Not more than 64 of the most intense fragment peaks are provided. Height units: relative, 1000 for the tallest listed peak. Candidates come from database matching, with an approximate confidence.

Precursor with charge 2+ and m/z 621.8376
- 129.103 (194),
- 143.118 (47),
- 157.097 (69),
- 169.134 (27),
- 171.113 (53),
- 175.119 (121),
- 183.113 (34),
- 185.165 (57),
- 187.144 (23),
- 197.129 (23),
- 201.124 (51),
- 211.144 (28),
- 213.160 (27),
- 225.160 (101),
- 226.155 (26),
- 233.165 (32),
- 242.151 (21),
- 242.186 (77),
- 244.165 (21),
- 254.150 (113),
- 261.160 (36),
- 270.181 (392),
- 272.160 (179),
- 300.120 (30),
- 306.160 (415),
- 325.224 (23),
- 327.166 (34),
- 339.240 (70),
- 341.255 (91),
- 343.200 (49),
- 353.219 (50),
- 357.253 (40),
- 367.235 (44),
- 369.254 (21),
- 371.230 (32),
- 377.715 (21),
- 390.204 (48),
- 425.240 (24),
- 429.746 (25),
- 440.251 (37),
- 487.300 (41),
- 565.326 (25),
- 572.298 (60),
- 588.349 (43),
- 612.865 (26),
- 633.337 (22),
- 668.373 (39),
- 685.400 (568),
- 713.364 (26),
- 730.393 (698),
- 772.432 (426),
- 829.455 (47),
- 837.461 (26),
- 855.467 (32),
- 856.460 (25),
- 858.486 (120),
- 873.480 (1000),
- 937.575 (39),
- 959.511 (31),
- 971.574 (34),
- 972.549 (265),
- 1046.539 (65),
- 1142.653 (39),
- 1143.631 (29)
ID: unassigned

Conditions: The sample was sourced from Moorella thermoacetica ATCC 39073. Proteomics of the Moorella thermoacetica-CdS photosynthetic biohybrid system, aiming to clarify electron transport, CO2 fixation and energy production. Recorded for this sample: strain: ATCC 39073. Enzyme used for proteolysis: trypsin. Measured on Orbitrap Fusion Lumos (HCD).